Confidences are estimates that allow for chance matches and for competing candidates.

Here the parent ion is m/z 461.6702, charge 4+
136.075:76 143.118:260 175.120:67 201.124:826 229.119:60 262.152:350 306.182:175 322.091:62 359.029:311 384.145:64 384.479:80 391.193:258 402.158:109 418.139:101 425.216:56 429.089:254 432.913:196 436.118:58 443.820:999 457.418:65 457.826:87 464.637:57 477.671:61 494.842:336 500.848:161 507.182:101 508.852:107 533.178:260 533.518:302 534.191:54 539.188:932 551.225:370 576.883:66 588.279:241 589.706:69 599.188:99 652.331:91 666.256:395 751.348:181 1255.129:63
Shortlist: none found
Precursor neutral mass: 1842.652 Da

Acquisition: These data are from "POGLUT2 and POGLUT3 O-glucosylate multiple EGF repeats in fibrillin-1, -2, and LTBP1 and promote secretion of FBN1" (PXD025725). Taxon: Homo sapiens. Experimental condition: strain: HEK293T; material: recombinant protein purified from conditioned medium; genotype: POGLUT2 and POGLUT3 double knockout; protein: FBN2 C-terminal fragment. Protease: trypsin. Which instrument and fragmentation? Q Exactive and HCD.